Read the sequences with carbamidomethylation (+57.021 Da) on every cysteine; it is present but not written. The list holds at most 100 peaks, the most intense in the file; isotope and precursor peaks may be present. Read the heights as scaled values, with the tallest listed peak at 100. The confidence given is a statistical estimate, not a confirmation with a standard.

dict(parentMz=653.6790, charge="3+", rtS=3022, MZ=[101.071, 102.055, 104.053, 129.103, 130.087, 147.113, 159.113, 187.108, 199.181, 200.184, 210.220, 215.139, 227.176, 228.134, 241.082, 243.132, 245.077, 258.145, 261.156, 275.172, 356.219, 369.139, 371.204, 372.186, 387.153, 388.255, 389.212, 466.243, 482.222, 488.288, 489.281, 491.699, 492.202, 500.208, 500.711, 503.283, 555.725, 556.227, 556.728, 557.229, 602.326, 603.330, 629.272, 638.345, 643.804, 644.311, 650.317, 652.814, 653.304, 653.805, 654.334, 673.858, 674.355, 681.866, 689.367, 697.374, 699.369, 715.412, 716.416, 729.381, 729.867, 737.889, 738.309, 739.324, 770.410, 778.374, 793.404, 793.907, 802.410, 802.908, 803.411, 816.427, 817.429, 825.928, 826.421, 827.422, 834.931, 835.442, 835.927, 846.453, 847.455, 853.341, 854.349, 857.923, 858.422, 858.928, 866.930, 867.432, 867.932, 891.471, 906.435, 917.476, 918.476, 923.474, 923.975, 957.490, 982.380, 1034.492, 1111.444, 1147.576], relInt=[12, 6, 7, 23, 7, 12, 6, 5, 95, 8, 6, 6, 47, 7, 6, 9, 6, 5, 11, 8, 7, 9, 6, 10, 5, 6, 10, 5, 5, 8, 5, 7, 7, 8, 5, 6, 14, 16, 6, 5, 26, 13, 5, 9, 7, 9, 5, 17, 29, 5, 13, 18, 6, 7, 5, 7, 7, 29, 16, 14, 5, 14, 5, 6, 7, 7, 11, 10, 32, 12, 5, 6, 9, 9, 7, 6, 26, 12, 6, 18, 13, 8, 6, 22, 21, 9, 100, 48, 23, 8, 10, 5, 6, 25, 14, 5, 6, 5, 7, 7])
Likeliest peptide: LLEEQAKLQQQM[Oxidation]DLQK (prob. 99%)
Modified residues: oxidation on M12 | Elemental formula: C83H143N23O29S | Matched intensity: 60% | Protein match: Citron Rho-interacting kinase (CIT, O14578) | Location: 1152-1167 | Organism: Homo sapiens | Residues the ladder does not order: none
Fragment matches: y14^2 at 866.930 | a2 at 199.181 | y14^2 M+1 at 867.432 | b2 at 227.176 | y13^2 at 802.410 | y14-CH4SO^2 at 834.931 | y15^2 at 923.474 | y1-H2O at 129.103 | y14^2 M+2 at 867.932 | y14-H2O^2 at 857.923 | y14-H2O^2 M+1 at 858.422 | y11^2 at 673.858 | y12-NH3^2 at 729.381 | y12^2 at 737.889 | y15^2 M+1 at 923.975 | y13^2 M+1 at 802.908 | imm. Q at 101.071 | y1 at 147.113 | y13-H2O^2 at 793.404 | y7 at 906.435 | y13-H2O^2 M+1 at 793.907 | internal EEQ-H2O at 369.139 | internal LE at 243.132 | y14-H2O^2 M+2 at 858.928 | y10^2 at 638.345 | y2 at 275.172 | a2 M+1 at 200.184 | y15-CH4SO^2 at 891.471 | y9 at 1147.576 | b3 at 356.219 | y13-CH4SO^2 at 770.410 | y1-NH3 at 130.087 | y6 at 778.374 | imm. M at 104.053 | y11^2 M+1 at 674.355 | y3 at 388.255 | imm. E at 102.055 | internal LE-CO at 215.139 | y4 at 503.283 | y13^2 M+2 at 803.411 | y5 at 650.317 | internal EEQ at 387.153 | y8 at 1034.492 | y2-NH3 at 258.145

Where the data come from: The sample analysed here came from Homo sapiens. Conditions of this sample: material: cultured breast cancer cells. Proteolysis: trypsin. Fragmentation type: HCD.